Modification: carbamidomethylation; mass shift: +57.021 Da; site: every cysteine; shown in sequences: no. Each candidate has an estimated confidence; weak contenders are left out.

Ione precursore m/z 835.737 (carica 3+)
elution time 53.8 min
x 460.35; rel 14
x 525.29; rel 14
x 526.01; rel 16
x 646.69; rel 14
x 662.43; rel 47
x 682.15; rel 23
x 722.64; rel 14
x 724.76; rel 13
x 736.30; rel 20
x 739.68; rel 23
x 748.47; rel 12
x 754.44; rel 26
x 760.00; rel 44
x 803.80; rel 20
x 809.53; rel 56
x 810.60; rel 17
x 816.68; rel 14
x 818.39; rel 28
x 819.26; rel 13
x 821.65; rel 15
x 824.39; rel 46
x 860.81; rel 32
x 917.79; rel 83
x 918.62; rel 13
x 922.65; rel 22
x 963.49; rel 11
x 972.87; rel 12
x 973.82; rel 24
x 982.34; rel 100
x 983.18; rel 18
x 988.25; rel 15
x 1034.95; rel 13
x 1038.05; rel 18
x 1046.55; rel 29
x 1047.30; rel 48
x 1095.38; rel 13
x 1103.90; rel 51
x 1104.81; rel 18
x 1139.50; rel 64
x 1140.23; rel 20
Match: EVANEENNQDALQKLFSDIATR
Certainty: 0.99
Runners-up: none
Modified residues: none | Molecular formula: C105H169N31O40 | Calculated monoisotopic mass: 2504.2143 Da | Matched intensity: 63% | Protein's organism: Bacillus subtilis | Termini: one end was not made by the enzyme | Order not shown by the fragments: E1-V2, L12-Q13, K14-L15, S17-D18, I19-R22
Fragment assignments:
y4	460.35
y6	662.43
y7	809.53
y9^2	526.01
y11^2	646.69
y12^2	682.15
y13^2	739.68
y14^2	803.80
y15^2	860.81
y16^2	917.79
y17^2	982.34
y18^2	1046.55
y19^2	1103.90
y19^3	736.30
y20^2	1139.50
y20^3	760.00
b5-18	525.29
y8 or b16^2	922.65
y7 isotope	810.60

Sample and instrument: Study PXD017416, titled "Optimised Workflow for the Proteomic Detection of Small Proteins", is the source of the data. Origin (species): Bacillus subtilis subsp. subtilis str. 168. Sample conditions: strain: 168 trp+; material: cells (intracellular proteins); extract: Arg-C digest; method: LTQ Orbitrap Elite, CID. Peptides were fragmented with CID. Expect fragment mass errors of up to 0.5 m/z.